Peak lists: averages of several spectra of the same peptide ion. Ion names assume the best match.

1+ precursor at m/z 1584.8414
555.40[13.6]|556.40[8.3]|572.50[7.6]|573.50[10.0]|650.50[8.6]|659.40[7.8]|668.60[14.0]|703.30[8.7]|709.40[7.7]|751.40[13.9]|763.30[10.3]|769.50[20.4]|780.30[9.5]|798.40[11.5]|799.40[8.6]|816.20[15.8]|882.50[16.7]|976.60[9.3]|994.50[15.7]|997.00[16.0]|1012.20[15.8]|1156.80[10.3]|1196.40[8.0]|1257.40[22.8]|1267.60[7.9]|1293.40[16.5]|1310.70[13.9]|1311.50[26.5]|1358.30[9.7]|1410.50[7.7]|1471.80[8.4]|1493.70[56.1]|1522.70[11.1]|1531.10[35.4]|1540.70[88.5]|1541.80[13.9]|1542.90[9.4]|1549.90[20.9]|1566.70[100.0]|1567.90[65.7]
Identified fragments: 769.50 y7 | 882.50 y8 +I | 1471.80 y13 | 703.30 b6 | 1311.50 b12 | 751.40 y7-H2O | 798.40 b7-H2O | 994.50 b9-H2O | 1566.70 parent-H2O
Leading candidate: LLTTC(cam)NIPVPSDVR (prob. 0.99)
Modified residues: carbamidomethylation on C5
Molecular formula: C68H117N19O22S
Calculated monoisotopic mass: 1583.8341 Da
Share of listed intensity explained: 28%
Species: Escherichia coli

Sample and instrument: Material from Escherichia coli was analysed. Precursors were fragmented using CID. The fragment scans are low resolution (about ±0.5 m/z).